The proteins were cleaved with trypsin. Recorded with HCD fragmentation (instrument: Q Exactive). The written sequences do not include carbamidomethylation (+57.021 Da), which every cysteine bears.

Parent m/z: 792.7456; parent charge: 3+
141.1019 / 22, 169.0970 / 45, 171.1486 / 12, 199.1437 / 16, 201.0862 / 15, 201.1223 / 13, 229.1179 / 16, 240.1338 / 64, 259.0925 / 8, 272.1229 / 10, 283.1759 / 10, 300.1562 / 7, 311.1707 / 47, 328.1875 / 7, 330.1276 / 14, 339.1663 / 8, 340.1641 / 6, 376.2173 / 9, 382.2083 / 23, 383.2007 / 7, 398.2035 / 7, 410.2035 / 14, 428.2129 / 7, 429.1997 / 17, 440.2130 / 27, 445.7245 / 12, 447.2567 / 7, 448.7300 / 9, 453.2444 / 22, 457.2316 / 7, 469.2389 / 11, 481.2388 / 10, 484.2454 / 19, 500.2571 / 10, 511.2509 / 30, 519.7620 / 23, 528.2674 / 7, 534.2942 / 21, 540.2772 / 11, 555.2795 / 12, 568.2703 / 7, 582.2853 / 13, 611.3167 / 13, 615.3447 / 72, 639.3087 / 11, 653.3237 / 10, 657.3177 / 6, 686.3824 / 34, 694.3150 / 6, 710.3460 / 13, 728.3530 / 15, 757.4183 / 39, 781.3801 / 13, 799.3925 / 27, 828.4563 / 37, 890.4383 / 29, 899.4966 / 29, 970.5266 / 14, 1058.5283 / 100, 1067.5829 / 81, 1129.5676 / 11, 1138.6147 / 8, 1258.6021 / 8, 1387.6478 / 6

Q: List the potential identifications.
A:
1. EVAGAASAAAPAAAEAPAAAAAPAASAAK, 99%

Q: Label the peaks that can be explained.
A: y13 (1067.5829) | y7 (615.3447) | int AAP (240.1338) | int AAAP (311.1707) | int AP (169.0970) | y9 (757.4183) | y10 (828.4563) | y8 (686.3824) | int PAAAEA (511.2509) | y11 (899.4966) | b10 (799.3925) | int PAAAE (440.2130) | int PAAAA (382.2083) | int AP-CO (141.1019) | int PAAAAA (453.2444) | y13(2+) (534.2942) | b2 (229.1179) | int AE (201.0862) | b9 (728.3530) | b5-H2O (410.2035) | y12 (970.5266) | a2 (201.1223) | b9-H2O (710.3460) | b10-H2O (781.3801) | b8-H2O (639.3087) | int PAASAA (469.2389) | b6-H2O (481.2388) | int AAE (272.1229) | y4 (376.2173) | b4-H2O (339.1663) | y14 (1138.6147) | b7-H2O (568.2703) | int PAASA (398.2035) | b3 (300.1562) | b5 (428.2129) | y5 (447.2567) | b8 (657.3177)

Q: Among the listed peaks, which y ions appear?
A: y4, y5, y7, y8, y9, y10, y11, y12, y13 and y14.